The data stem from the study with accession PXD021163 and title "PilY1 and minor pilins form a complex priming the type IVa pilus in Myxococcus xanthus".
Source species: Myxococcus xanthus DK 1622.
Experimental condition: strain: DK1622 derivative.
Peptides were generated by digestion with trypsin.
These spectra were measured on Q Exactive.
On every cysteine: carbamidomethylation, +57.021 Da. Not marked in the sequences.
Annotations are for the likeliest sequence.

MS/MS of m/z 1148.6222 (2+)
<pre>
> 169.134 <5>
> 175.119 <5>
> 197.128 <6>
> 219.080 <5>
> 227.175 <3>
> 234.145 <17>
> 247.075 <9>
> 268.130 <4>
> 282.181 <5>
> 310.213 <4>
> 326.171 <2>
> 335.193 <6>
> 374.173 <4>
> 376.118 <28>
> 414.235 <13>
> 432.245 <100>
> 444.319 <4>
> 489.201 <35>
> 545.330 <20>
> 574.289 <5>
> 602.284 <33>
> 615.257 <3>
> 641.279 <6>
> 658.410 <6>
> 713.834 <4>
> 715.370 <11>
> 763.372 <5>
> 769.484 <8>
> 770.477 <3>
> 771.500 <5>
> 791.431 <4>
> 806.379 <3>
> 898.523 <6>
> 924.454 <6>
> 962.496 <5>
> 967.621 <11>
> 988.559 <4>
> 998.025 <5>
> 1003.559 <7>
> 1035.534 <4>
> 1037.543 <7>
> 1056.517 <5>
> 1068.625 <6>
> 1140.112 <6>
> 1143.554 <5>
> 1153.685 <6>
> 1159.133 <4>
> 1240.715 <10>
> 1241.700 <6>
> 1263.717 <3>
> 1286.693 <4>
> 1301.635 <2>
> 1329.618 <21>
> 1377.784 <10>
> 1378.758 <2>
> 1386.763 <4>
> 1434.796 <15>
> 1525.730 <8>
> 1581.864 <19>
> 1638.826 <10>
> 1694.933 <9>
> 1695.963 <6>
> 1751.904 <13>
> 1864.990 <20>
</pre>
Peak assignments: 234.145: y2 +SK, 335.193: y3 +T, 432.245: y4 +P, 545.330: y5 +L, 658.410: y6 +L, 771.500: y7 +L, 967.621: y9 +PV, 1153.685: y11 +GE, 1240.715: y12 +S, 1377.784: y13 +H, 1434.796: y14 +G, 1581.864: y15 +F, 791.431: y15^2, 1694.933: y16 +I, 247.075: b2 +DM, 376.118: b3 +E, 489.201: b4 +L, 602.284: b5 +L, 715.370: b6 +I, 1056.517: b9 +FGH, 1143.554: b10 +S, 1329.618: b12 +GE, 713.834: b13^2 +P, 1525.730: b14 +V, 763.372: b14^2, 1638.826: b15 +L, 1751.904: b16 +L, 1864.990: b17 +L, 414.235: y4-18, 219.080: a2, 574.289: a5, 1140.112: prec-17^2, 169.134: int(PV-28), 197.128: int(PV), 227.175: int(LL), 310.213: int(PVL), 326.171: int(EPV), 374.173: int(MEL)
Proposed peptide: DMELLIFGHSGEPVLLLPTSK - 0.99
Chemical formula: C105H170N24O31S
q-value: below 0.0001
Organism: Myxococcus xanthus
Precursor neutral mass: 2295.230 Da
Stretches of unproven order: D1-M2, G11-E12, S20-K21